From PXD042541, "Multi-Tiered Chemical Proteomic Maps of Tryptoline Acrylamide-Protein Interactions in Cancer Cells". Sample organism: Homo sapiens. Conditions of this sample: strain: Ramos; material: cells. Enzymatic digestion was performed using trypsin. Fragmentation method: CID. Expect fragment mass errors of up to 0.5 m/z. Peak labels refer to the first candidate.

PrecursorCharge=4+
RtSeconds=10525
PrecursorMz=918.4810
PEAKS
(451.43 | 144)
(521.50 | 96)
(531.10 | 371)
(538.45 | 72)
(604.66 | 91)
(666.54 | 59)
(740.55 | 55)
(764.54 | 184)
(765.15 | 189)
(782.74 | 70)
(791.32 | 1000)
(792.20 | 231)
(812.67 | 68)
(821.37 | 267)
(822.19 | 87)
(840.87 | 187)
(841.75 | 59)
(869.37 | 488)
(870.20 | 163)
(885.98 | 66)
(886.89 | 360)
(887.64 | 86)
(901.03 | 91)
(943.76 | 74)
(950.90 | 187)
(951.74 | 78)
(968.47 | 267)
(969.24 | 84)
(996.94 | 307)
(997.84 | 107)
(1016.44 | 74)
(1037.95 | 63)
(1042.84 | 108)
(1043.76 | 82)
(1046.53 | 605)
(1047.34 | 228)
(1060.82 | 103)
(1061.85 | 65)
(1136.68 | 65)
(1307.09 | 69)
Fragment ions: y11^2+ at 791.32; b16^2+ at 1046.53; y13^2+ at 869.37; y7^2+ at 531.10; b13^2+ at 886.89; b15^2+ at 996.94; b14^2+ at 968.47; b12^2+ at 821.37; y12^2+ at 840.87; y14^2+ at 950.90; b11^2+ at 764.54; y1 at 451.43; b7 at 1042.84; y7 at 1060.82; y2-17 at 521.50; y8^2+ at 604.66; b7 isotope at 1043.76; b6 at 943.76; y15^2+ at 1016.44; y2 at 538.45; y7 isotope at 1061.85; y3 at 666.54
Match: (+304.21)-DNNPVVVLENELMYGVPFEFPPEAQSK(+304.21) (0.99)
Mods: a TMTpro tag on the N-terminus and a TMTpro tag on K27
Monoisotopic mass: 3669.8886 Da
Matched intensity: 74%
Bonds covered: 13 of 26
From protein: Pyruvate dehydrogenase E1 component subunit beta, mitochondrial (PDHB, P11177)
Protein's organism: Homo sapiens
Observed mass: 3669.895 Da
Residues the ladder does not order: D1-V6, L8-E11, P17-E19, P21-A24